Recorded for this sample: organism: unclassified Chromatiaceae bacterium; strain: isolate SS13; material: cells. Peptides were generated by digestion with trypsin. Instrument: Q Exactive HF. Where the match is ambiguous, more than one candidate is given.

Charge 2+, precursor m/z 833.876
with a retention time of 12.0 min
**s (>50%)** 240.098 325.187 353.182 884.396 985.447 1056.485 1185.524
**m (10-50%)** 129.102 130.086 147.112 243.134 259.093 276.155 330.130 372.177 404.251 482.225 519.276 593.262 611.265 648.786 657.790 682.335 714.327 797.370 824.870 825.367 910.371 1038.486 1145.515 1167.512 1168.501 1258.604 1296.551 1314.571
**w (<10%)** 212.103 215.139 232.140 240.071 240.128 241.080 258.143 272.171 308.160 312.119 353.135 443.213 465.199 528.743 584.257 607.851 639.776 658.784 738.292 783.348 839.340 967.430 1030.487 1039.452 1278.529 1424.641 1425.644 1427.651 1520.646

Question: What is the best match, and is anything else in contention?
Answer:
- (-17.03)-QQIEEATSDYDKEK (0.99)

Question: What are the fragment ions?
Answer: 129.102 (y1-H2O+), 130.086 (y1-NH3+), 147.112 (y1+), 212.103 (a2+), 215.139 (int IE-CO), 240.098 (b2+), 241.080 (int EE-H2O), 243.134 (int IE), 258.143 (y2-H2O+), 259.093 (int EE), 276.155 (y2+), 312.119 (int EEA-H2O), 325.187 (a3+), 330.130 (int EEA), 353.182 (b3+), 372.177 (int IEE), 404.251 (y3+), 443.213 (int IEEA), 465.199 (b4-NH3+), 482.225 (b4+), 519.276 (y4+), 528.743 (y9++), 584.257 (y10-H2O++), 593.262 (y10++), 611.265 (b5+), 648.786 (y11-H2O++), 657.790 (y11++), 682.335 (y5+), 714.327 (y12++), 783.348 (b7+), 797.370 (y6+), 824.870 (parent-H2O++), 825.367 (parent-NH3++), 884.396 (y7+), 967.430 (y8-H2O+), 985.447 (y8+), 1038.486 (y9-H2O+), 1039.452 (y9-NH3+), 1056.485 (y9+), 1167.512 (y10-H2O+), 1168.501 (y10-NH3+), 1185.524 (y10+), 1296.551 (y11-H2O+), 1314.571 (y11+), 1427.651 (y12+), 1520.646 (b13+)

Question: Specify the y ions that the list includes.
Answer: y1, y2, y3, y4, y5, y6, y7, y8, y9, y10, y11 and y12.

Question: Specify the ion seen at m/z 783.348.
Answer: m/z 783.348 represents b7+, namely the first 7 residues (QQIEEAT), charge 1+.

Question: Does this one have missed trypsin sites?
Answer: n = 1; after K12.

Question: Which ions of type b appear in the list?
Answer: b2, b3, b4, b5, b7 and b13.